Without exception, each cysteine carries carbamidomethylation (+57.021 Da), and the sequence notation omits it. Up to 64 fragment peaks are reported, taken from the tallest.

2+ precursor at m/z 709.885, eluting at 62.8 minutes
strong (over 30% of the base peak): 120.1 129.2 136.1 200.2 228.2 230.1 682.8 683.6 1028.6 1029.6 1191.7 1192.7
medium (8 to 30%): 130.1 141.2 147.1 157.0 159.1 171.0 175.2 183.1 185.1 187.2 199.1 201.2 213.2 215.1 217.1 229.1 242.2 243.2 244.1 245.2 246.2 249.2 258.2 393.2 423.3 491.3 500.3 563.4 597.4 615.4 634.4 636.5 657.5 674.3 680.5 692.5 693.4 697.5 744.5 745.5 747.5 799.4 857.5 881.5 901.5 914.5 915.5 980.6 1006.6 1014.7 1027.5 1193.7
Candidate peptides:
  NIYGNIEDIIVR (very high, 99%)
Mods: none
Monoisotopic mass: 1417.7565 Da
Species: Exaiptasia diaphana
Order not fixed by the main ion series: N1-I2, G4-N5, I9-V11
Fragment ions:
- a2, 200.2
- y9, 1028.6
- y10, 1191.7
- Imm-Y, 136.1
- y10 M+1, 1192.7
- y9 M+1, 1029.6
- b2, 228.2
- y1, 175.2
- y6, 744.5
- y4, 500.3
- b8-H2O, 901.5
- y5, 615.4
- y5-H2O, 597.4
- y6 M+1, 745.5
- y7, 857.5
- b6-H2O, 657.5

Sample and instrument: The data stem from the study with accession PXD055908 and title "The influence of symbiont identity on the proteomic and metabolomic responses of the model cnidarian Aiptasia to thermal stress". This one is from Exaiptasia diaphana. The sample: material: host tissue fraction (symbionts removed). Protein cleavage by trypsin. Note that the data were acquired on Orbitrap Fusion Lumos with HCD fragmentation. Fragment masses are of low resolution, good to about 0.5 m/z.